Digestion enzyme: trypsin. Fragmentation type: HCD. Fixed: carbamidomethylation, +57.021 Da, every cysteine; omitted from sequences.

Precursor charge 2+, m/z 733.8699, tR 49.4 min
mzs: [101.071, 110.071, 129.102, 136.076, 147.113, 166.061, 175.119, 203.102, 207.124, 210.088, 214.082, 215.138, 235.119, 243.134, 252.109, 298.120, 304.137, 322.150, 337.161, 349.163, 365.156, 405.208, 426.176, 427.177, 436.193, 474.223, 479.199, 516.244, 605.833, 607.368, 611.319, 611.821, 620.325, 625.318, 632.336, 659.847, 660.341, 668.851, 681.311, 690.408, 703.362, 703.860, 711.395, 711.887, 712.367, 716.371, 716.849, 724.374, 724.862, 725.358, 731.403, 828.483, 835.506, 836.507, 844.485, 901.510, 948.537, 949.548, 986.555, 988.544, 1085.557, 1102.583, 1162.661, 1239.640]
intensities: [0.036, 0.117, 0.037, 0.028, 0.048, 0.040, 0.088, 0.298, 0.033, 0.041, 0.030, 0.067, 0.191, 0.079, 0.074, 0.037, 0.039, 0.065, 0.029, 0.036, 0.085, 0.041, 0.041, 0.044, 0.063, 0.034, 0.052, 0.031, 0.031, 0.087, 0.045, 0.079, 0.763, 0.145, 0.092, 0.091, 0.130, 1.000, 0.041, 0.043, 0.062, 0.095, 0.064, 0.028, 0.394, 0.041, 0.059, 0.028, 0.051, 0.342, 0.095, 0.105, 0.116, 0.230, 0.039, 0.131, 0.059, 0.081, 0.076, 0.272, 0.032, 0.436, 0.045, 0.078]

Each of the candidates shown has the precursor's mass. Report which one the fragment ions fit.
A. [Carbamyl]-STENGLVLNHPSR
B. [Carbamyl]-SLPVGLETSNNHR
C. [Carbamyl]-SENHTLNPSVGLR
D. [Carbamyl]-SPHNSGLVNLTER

D, that is, [Carbamyl]-SPHNSGLVNLTER. Count of matched b and y ions: 2 for A, 2 for B, 2 for C and 13 for D.

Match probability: 99%
Matched peaks: 668.851 y12++, 620.325 y11++, 1102.583 y10, 725.358 parent-NH3++, 988.544 y9, 235.119 PH internal, 901.510 y8, 660.341 y12-NH3++, 110.071 immonium H, 731.403 y6, 632.336 y5, 659.847 y12-H2O++, 175.119 y1, 365.156 b3, 1239.640 y11, 252.109 HN internal, 215.138 LT internal, 436.193 PHNS internal, 479.199 b4, 724.862 parent-H2O++, 611.319 y11-H2O++, 405.208 y3, 210.088 b2-H2O, 844.485 y7, 349.163 PHN internal, 207.124 PH-CO internal, 1085.557 y10-NH3, 337.161 a3